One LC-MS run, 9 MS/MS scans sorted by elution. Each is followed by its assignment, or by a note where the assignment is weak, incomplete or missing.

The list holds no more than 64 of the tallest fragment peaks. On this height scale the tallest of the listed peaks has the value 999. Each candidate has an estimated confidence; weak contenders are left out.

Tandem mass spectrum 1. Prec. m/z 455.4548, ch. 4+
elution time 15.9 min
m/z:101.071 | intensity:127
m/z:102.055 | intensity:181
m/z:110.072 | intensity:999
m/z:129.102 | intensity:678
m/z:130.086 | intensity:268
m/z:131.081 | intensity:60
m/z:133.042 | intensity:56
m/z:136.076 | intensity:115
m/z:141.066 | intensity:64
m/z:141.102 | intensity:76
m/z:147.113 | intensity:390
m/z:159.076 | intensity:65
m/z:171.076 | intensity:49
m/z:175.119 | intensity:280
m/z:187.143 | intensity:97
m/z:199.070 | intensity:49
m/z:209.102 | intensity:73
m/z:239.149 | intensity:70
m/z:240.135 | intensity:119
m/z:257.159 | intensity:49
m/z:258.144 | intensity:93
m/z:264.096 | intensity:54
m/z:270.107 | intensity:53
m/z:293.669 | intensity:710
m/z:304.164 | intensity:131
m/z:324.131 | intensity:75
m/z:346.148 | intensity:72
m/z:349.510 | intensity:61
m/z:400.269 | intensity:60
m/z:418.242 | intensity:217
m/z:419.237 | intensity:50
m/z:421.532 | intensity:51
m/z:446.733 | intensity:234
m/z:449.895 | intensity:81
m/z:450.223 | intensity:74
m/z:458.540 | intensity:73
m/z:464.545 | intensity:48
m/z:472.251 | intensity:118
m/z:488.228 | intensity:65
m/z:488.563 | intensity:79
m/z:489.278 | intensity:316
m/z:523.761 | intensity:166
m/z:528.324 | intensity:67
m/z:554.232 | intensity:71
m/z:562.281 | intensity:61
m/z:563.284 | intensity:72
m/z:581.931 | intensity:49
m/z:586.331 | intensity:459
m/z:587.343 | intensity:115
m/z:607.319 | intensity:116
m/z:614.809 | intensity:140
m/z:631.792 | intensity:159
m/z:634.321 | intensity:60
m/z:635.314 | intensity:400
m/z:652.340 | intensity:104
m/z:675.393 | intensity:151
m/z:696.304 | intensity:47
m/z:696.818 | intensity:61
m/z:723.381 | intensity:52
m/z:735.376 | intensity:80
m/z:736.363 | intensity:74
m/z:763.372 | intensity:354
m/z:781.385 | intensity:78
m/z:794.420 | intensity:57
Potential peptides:
#1 GET[Dehydrated]SAESEHDAHPAKDR (speculative, 35%)
#2 GETS[Dehydrated]AESEHDAHPAKDR (speculative, 20%)
#3 GETSAE[Dehydrated]SEHDAHPAKDR (speculative, 15%)
#4 GE[Dehydrated]TSAESEHDAHPAKDR (speculative, 15%)
From protein: Na(+)/H(+) exchange regulatory cofactor NHE-RF3 (Pdzk1, Q9JIL4); Taxon: Mus musculus; Neutral mass: 1817.790 Da
Peaks accounted for (first sequence): 110.072 is immonium H, 293.669 is y5²⁺, 586.331 is y5, 489.278 is y4, 175.119 is y1, 418.242 is y3, 102.055 is immonium E, 523.761 is y9²⁺, 631.792 is y11²⁺, 472.251 is y4-NH3, 488.563 is y13³⁺ 13C, 324.131 is int(HDA), 209.102 is int(AH), 488.228 is y13³⁺, 159.076 is a2, 349.510 is y9³⁺, 794.420 is y7, 270.107 is b3, 723.381 is y6, 421.532 is y11³⁺, 171.076 is int(T[Dehydrated]S), 464.545 is y12³⁺

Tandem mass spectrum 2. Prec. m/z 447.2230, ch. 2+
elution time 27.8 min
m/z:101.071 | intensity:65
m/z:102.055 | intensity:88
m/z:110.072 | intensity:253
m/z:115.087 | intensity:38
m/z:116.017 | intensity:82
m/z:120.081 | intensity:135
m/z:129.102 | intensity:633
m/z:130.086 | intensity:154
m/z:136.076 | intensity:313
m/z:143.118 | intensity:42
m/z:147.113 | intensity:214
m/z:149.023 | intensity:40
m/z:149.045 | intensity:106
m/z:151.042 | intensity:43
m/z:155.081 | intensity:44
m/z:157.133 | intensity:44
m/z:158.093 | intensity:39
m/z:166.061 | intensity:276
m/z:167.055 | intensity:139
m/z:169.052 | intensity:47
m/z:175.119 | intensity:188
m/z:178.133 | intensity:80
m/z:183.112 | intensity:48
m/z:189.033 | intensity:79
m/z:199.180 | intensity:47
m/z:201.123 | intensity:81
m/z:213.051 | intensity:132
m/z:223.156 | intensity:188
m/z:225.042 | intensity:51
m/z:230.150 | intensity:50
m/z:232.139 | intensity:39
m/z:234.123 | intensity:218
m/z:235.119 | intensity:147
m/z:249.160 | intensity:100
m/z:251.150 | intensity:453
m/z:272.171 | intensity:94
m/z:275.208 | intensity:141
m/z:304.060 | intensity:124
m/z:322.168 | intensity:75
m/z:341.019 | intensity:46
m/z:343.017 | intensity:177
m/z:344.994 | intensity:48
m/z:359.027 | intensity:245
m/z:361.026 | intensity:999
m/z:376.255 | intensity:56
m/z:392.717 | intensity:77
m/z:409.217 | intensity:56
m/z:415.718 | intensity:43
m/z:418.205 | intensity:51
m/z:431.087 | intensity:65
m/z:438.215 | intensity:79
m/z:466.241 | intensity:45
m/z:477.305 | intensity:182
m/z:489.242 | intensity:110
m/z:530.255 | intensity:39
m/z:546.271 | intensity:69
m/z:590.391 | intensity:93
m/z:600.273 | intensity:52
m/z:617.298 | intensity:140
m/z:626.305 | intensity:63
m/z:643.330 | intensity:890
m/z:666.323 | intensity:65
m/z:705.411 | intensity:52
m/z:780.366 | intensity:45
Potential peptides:
#1 [Formyl]-C[Carbamidomethyl]DLTTKK (tentative, 40%)
Neutral mass: 892.431 Da
Peaks accounted for: 129.102 is y1-H2O, 147.113 is y1, 477.305 is y4, 130.086 is y1-NH3, 275.208 is y2, 304.060 is b2, 590.391 is y5, 438.215 is p-H2O²⁺, 189.033 is b1, 376.255 is y3, 705.411 is y6, 230.150 is y4-H2O²⁺

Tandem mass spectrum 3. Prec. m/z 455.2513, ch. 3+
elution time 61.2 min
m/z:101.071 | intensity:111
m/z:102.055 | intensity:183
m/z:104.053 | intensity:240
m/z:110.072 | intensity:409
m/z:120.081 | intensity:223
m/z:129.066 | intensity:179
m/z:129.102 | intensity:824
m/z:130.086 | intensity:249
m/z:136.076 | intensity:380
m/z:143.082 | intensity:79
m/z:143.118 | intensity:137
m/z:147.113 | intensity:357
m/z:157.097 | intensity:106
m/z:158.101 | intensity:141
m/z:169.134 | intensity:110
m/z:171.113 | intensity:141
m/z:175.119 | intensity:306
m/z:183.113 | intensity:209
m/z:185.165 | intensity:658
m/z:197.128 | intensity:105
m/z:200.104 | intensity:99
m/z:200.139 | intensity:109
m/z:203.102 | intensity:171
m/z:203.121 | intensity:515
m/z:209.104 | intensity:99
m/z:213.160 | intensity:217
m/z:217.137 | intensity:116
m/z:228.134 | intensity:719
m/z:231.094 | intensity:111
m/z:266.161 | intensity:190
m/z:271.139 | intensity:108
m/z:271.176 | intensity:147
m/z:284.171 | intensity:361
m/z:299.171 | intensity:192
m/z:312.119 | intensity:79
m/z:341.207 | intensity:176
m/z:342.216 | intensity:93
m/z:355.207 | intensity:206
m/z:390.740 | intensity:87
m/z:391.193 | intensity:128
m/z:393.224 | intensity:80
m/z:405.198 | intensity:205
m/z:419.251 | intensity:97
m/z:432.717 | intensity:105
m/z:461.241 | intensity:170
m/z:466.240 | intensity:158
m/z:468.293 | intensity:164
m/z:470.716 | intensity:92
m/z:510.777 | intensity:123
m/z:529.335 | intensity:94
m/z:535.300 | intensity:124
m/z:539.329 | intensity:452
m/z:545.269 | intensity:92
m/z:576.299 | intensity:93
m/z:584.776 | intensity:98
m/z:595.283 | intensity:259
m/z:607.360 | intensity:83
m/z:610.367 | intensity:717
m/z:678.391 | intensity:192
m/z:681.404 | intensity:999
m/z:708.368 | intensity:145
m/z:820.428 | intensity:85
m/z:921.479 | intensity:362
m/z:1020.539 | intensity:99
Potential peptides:
#1 VIMVTGD[Dehydrated]HPITAK (fair, 65%)
#2 VIMVT[Dehydrated]GDHPITAK (speculative, 15%)
Neutral mass: 1362.732 Da
Peaks accounted for (first sequence): 129.102 is y1-H2O, 185.165 is a2, 110.072 is immonium H, 921.479 is y9, 147.113 is y1, 130.086 is y1-NH3, 104.053 is immonium M, 213.160 is b2, 461.241 is y9²⁺, 510.777 is y10²⁺, 200.139 is y2-H2O, 1020.539 is y10, 529.335 is y5, 576.299 is y11²⁺, 820.428 is y8

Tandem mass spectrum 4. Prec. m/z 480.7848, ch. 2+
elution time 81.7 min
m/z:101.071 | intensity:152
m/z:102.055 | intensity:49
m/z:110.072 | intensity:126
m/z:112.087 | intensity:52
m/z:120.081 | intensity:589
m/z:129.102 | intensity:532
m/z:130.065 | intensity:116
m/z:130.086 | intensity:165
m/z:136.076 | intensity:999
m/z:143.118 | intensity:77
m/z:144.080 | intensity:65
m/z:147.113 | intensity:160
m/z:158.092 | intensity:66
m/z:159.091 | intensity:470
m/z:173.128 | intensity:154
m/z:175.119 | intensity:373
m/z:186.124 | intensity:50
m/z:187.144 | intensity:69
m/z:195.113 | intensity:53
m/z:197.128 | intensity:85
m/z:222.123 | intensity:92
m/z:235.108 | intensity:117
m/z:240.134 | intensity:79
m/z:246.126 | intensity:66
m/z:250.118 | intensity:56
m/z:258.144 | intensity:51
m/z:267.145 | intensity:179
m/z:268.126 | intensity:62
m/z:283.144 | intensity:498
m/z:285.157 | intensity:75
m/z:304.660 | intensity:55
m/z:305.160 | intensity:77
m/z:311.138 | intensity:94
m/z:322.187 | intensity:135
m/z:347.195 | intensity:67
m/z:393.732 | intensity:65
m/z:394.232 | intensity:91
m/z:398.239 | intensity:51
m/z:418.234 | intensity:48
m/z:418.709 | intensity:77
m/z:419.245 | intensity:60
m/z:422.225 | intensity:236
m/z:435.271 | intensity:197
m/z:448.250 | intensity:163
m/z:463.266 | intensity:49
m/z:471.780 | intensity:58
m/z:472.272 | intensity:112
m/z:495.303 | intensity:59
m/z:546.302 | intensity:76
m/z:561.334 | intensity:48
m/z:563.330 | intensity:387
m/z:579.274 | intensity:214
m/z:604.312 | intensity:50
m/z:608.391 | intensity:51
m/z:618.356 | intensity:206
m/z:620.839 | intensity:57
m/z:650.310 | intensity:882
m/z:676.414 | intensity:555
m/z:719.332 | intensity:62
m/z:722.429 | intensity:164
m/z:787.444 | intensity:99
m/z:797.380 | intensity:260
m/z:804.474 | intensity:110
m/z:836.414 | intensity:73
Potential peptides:
#1 [Formyl]-KQLQLFR (tentative, 60%)
#2 K[Formyl]QLQLFR (speculative, 30%)
Neutral mass: 959.555 Da
Peaks accounted for (first sequence): 120.081 is immonium F, 676.414 is y5, 129.102 is a1, 563.330 is y4, 175.119 is y1, 435.271 is y3, 267.145 is b2-H2O, 101.071 is immonium Q, 322.187 is y2, 472.272 is p-NH3²⁺, 804.474 is y6, 787.444 is y6-NH3, 305.160 is y2-NH3, 546.302 is y4-NH3, 285.157 is b2, 158.092 is y1-NH3, 393.732 is b6²⁺, 268.126 is b2-NH3, 471.780 is p-H2O²⁺, 112.087 is immonium R-NH3, 398.239 is b3

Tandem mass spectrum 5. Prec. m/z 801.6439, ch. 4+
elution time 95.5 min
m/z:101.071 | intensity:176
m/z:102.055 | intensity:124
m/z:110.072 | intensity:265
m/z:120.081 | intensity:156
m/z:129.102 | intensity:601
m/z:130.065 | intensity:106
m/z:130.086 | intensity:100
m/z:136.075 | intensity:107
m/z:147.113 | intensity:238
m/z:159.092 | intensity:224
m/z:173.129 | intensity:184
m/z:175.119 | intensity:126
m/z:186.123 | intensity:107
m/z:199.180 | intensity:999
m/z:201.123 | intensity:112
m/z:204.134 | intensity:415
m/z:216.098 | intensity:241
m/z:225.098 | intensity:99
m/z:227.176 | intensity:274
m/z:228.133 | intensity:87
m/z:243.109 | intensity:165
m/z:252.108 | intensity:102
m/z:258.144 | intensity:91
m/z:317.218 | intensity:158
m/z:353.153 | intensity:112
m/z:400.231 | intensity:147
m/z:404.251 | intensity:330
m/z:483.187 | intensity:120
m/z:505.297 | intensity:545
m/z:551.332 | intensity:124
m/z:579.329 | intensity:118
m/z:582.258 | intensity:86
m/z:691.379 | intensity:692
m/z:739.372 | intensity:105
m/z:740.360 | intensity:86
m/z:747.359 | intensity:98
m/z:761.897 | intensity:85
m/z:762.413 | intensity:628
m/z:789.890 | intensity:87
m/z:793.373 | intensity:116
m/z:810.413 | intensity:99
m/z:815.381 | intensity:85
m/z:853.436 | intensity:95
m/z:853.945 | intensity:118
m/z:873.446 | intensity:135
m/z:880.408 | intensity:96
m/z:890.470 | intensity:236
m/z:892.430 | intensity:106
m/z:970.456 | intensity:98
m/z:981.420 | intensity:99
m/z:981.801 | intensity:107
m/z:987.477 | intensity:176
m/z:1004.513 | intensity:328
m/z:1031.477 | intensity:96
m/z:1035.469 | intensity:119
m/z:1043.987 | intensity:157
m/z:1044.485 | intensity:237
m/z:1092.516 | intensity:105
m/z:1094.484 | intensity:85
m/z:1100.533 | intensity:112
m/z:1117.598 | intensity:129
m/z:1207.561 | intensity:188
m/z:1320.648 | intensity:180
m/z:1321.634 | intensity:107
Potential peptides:
#1 LIQSHPESAEDLKEKC[Trioxidation]TELNQAWTSLGK (fair, 80%)
Neutral mass: 3202.546 Da
Peaks accounted for: 199.180 is a2, 691.379 is y6, 762.413 is y7, 129.102 is y1-H2O, 505.297 is y5, 204.134 is y2, 404.251 is y4, 1004.513 is y9, 227.176 is b2, 110.072 is immonium H, 216.098 is int(QS), 147.113 is y1, 1044.485 is b18²⁺ 13C, 890.470 is y8, 159.092 is immonium W, 1207.561 is b11, 173.129 is int(SL-CO), 1320.648 is b12, 101.071 is immonium Q, 987.477 is y9-NH3, 243.109 is int(NQ), 317.218 is y3, 1043.987 is b18²⁺, 873.446 is y8-NH3, 1117.598 is y10, 551.332 is a5, 102.055 is immonium E, 1035.469 is b18-NH3²⁺, 853.945 is b15²⁺ 13C, 579.329 is b5, 201.123 is int(SL), 353.153 is int(QSH), 1100.533 is b19²⁺, 186.123 is y2-H2O, 1092.516 is b10, 130.086 is y1-NH3, 225.098 is int(SH), 970.456 is b17-H2O²⁺, 853.436 is b15²⁺, 258.144 is int(KE), 228.133 is int(LN)

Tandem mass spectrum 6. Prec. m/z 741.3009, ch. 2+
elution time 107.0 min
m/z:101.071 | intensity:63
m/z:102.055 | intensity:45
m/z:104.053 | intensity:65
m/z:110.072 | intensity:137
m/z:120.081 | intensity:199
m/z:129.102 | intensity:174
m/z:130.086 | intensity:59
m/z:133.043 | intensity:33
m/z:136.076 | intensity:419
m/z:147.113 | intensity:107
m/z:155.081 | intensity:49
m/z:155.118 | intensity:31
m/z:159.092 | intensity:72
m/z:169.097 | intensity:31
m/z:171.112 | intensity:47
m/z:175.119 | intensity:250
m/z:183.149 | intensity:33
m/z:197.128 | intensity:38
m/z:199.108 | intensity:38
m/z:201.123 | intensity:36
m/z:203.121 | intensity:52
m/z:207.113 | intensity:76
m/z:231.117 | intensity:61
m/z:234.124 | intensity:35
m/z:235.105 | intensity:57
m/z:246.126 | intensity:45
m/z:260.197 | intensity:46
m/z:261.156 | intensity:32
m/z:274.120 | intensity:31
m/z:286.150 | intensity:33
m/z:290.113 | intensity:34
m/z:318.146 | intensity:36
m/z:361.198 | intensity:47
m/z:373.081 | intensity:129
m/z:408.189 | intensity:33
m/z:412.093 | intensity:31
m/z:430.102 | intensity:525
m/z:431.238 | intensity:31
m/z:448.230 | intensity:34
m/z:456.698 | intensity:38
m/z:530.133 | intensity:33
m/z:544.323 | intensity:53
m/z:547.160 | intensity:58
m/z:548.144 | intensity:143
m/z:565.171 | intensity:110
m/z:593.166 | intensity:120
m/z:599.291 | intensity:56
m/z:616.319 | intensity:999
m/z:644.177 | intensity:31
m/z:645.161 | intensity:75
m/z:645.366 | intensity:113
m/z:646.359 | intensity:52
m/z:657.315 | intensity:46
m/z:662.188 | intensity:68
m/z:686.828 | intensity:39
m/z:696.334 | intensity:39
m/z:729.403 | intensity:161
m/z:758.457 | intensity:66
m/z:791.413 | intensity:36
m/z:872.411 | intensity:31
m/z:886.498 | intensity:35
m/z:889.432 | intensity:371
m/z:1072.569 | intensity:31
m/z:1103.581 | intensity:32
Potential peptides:
#1 C[Carbamidomethyl]DN[Ammonia-loss]GYC[Carbamidomethyl]IPASWR (fair, 70%)
Neutral mass: 1480.587 Da
Peaks accounted for: 616.319 is y5, 430.102 is b4, 136.076 is immonium Y, 889.432 is y7, 175.119 is y1, 729.403 is y6, 373.081 is b3, 593.166 is b5, 565.171 is a5, 159.092 is immonium W, 599.291 is y5-NH3, 361.198 is y2, 246.126 is int(C[Carbamidomethyl]I-CO), 448.230 is y3, 133.043 is a1, 274.120 is int(C[Carbamidomethyl]I), 412.093 is b4-H2O, 872.411 is y7-NH3, 169.097 is int(PA)

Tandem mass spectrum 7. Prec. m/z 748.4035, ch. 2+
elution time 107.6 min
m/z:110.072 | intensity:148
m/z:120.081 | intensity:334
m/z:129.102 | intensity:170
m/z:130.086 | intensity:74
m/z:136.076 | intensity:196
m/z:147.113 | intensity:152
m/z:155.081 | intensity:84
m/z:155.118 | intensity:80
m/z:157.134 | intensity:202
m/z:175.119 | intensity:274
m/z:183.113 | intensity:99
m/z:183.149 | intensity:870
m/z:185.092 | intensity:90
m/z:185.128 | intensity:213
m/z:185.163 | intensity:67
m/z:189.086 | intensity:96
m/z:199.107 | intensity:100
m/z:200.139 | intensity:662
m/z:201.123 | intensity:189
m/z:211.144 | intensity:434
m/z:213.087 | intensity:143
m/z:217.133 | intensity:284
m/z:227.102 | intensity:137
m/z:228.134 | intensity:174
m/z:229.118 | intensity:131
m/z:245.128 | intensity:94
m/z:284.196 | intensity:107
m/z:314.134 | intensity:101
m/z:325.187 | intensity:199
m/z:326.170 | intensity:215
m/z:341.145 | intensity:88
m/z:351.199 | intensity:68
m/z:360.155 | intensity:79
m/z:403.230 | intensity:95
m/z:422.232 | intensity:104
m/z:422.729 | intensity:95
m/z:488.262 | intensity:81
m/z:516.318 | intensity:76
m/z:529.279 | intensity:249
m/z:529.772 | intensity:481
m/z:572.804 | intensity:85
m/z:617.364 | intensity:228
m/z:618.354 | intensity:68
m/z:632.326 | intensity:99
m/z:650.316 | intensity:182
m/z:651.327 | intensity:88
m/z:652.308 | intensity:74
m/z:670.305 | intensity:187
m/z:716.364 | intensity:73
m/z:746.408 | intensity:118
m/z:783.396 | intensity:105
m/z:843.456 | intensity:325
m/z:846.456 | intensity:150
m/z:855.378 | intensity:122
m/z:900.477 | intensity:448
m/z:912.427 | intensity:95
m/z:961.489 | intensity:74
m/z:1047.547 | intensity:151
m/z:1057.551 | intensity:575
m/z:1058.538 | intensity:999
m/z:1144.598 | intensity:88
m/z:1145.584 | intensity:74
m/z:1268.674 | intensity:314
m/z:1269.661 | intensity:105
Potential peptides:
#1 NLPLPDTIQDIQ[Deamidated]K (tentative, 55%)
#2 NLPLPDTIQ[Deamidated]DIQK (tentative, 40%)
From protein: Solute carrier family 22 member 12 (Slc22a12, Q8CFZ5); Taxon: Mus musculus; Neutral mass: 1494.792 Da
Peaks accounted for (first sequence): 1058.538 is y9, 200.139 is a2, 529.772 is y9²⁺, 1268.674 is y11, 326.170 is int(LPD), 325.187 is b3, 670.305 is int(PDTIQD), 228.134 is b2, 129.102 is y1-H2O, 147.113 is y1, 846.456 is y7, 314.134 is int(PDT), 632.326 is y5, 961.489 is y8, 130.086 is y1-NH3

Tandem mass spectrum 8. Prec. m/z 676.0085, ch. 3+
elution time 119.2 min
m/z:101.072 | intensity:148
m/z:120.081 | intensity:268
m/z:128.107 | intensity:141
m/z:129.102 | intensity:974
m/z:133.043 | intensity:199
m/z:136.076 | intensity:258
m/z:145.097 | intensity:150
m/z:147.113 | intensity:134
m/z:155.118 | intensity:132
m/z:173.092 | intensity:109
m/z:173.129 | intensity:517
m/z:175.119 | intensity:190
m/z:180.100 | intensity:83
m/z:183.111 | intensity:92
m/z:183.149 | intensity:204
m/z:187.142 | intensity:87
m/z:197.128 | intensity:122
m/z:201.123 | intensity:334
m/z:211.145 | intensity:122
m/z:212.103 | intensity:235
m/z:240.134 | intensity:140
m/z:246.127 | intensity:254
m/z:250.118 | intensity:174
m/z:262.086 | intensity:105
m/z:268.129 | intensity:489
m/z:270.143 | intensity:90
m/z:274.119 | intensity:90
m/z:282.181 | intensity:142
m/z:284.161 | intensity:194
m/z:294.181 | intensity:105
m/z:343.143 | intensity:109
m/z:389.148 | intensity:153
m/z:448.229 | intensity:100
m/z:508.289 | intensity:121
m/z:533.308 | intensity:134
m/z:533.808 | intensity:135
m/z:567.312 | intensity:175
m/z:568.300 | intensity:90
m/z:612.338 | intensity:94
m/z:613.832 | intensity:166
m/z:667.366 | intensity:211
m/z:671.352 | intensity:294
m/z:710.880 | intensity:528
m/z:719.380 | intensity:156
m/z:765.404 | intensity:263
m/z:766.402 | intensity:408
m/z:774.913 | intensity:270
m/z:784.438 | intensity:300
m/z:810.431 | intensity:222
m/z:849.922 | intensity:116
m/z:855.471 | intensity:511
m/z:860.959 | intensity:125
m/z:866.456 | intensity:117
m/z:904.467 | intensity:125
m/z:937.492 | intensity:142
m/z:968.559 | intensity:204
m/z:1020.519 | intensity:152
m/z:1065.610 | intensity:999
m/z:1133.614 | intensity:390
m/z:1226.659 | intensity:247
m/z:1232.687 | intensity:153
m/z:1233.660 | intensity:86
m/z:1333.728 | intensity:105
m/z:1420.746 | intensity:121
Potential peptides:
#1 VTC[Carbamidomethyl]IDPNPNFEK[Carbamidomethyl]FLFK (speculative, 30%)
#2 VTC[Carbamidomethyl]IDPNPNFE[Carbamidomethyl]KFLFK (speculative, 5%)
Neutral mass: 2025.004 Da
Peaks accounted for (first sequence): 129.102 is y1-H2O, 173.129 is a2, 201.123 is b2, 120.081 is immonium F, 1226.659 is y9, 133.043 is immonium C(cam), 613.832 is y9²⁺, 719.380 is y11²⁺, 389.148 is int(C[Carbamidomethyl]ID), 147.113 is y1, 508.289 is y7²⁺, 343.143 is b3-H2O, 294.181 is y2, 183.111 is b2-H2O

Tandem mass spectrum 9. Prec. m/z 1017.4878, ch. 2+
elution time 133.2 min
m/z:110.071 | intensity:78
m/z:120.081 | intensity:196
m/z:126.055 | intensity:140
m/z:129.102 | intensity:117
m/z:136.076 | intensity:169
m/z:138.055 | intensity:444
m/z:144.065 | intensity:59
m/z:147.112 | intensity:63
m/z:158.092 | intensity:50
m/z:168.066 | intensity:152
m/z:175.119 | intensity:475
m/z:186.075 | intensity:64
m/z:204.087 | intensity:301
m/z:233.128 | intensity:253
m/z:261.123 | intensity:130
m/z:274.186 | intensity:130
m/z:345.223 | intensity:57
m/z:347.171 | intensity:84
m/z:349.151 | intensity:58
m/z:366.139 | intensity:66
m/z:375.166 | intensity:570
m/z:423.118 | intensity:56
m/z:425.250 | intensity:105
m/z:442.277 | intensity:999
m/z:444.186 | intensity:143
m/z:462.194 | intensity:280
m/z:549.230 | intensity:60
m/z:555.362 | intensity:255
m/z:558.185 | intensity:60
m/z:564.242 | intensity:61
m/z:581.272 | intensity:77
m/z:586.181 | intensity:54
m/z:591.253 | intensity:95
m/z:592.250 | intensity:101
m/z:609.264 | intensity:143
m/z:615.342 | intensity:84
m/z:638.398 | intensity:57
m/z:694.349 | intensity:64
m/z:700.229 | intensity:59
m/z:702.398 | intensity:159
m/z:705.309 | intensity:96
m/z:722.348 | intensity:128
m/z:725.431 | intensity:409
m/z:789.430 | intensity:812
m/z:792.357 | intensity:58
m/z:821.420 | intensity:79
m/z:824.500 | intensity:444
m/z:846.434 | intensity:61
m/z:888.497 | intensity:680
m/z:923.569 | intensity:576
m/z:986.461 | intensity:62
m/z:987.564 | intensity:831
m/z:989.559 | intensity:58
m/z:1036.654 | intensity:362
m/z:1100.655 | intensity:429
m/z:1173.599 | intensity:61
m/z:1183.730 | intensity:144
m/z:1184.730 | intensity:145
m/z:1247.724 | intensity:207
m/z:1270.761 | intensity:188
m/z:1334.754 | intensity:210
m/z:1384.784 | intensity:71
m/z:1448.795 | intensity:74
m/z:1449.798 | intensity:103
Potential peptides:
#1 SC[Trioxidation]SPYNSFIVVSM[Oxidation]LPAVR (fair, 80%)
Neutral mass: 2032.961 Da
Peaks accounted for: 442.277 is y4, 987.564 is y9, 789.430 is y7, 888.497 is y8, 923.569 is y9-CH4SO, 375.166 is int(PYN), 175.119 is y1, 824.500 is y8-CH4SO, 1100.655 is y10, 725.431 is y7-CH4SO, 1036.654 is y10-CH4SO, 555.362 is y5, 233.128 is int(PY-CO), 1334.754 is y12, 1247.724 is y11, 120.081 is immonium F, 1270.761 is y12-CH4SO, 136.076 is immonium Y, 702.398 is y6, 609.264 is int(PYNSF), 274.186 is y2, 261.123 is int(PY), 722.348 is int(PYNSFI), 425.250 is y4-NH3, 1449.798 is y13 13C, 1448.795 is y13, 558.185 is a5, 700.229 is b6, 349.151 is int(NSF), 638.398 is y6-CH4SO, 345.223 is y3, 423.118 is b4, 586.181 is b5, 158.092 is y1-NH3

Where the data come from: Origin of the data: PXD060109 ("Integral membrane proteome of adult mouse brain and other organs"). Species of origin: Mus musculus. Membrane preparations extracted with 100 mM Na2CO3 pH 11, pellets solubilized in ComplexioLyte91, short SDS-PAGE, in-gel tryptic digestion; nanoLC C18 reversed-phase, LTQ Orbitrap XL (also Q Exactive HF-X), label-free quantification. Experimental condition: genotype: wild type; material: kidney; extract: integral membrane fraction (carbonate-extracted); time: adult. The peptides result from digestion with trypsin.